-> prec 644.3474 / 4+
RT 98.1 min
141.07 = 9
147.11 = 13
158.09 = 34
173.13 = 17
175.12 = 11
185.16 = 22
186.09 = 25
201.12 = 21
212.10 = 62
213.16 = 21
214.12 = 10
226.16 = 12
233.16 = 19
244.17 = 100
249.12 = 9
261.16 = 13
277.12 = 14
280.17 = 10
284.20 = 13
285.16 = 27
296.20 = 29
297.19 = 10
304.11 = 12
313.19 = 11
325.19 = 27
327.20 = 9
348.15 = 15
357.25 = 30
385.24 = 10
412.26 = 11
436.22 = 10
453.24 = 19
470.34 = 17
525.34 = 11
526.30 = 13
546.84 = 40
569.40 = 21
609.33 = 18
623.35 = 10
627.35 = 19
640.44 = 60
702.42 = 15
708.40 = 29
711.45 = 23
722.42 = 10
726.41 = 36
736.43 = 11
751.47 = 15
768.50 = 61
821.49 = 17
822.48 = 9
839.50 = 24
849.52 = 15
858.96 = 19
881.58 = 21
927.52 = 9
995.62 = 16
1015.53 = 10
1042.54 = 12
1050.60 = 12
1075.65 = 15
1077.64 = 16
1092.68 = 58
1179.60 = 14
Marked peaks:
m/z 175.12: y1 +R
m/z 711.45: y6
m/z 927.52: y8 +SE
m/z 1042.54: y9 +D
m/z 1179.60: y10 +H
m/z 858.96: y15++
m/z 1015.53: y18++ +EAI
m/z 186.09: b2 +NA
m/z 285.16: b3 +V
m/z 822.48: y7-H2O
m/z 158.09: a2
Potential peptides:
#1 NAVLFEAISLVTHHDSEPNLLVR	90%
PTMs: none
Precursor mass error: +0.1 ppm
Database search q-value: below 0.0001
Protein: AP-2 complex subunit alpha-2 (AP2A2, Q0VCK5)
Position in protein: 307-329
Species: Bos taurus
Precursor neutral mass: 2573.360 Da
Apparently also in the isolation window: VTIAQGGVLPNIQAVLLPK/3 at m/z 644.39, with y1 147.11, b2 201.12, y2 244.17, y3 357.25, b4 385.24, y5 569.40, b7 627.35, y6 640.44, b8 726.41, y7 768.50, y9 995.62, y10 1092.68

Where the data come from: The analysed material came from Bos taurus. Sample details: material: anterior pituitary; time: 21 weeks of age. Digestion enzyme: trypsin. Recorded with HCD fragmentation (instrument: Q Exactive HF).